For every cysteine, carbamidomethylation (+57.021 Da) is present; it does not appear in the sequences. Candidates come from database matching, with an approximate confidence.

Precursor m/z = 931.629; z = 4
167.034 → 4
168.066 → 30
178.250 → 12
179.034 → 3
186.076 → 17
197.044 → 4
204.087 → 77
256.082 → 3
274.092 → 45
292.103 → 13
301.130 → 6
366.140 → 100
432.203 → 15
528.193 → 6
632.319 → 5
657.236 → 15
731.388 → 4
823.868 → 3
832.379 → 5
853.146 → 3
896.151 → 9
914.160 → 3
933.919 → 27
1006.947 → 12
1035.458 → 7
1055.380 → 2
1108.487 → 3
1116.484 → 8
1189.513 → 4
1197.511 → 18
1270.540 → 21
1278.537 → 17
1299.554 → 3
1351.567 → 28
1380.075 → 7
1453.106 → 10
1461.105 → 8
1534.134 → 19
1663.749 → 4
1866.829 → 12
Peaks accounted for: y3 +PCR 432.203 | y5 +TV 632.319 | y6 +V 731.388 | b2 +HY 301.130 | HexNAc-2H2O 168.066 | HexNAc-H2O 186.076 | HexNAc 204.087 | NeuAc-H2O 274.092 | NeuAc 292.103 | HexHexNAc 366.140 | Hex2HexNAc 528.193 | HexHexNAcNeuAc 657.236 | Y0^2 832.379 | Y1^2 933.919 | Y1+Fuc^2 1006.947 | Y2^2 1035.458 | Y2+Fuc^2 1108.487 | Y3^2 1116.484 | Y4^2 1197.511 | Y5^2 1278.537 | Y0 1663.749 | Y1 1866.829
Putative peptide: HYTN[Glycan:HexNAc4Hex5Fuc1NeuAc1]SSQDVTVPCR
ID confidence: probable
Alternatives: none found
Modifications: an N-glycan of composition HexNAc4Hex5Fuc1NeuAc1 on N4; Chemical formula: C147H235N27O82S; Calculated monoisotopic mass: 3722.4770 Da; Share of listed intensity explained: 75%; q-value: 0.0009; Measured neutral mass: 3722.487 Da

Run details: The origin of the sample is Homo sapiens. Protease for the digest: trypsin. Note that the data were acquired on Orbitrap Fusion Lumos with HCD fragmentation.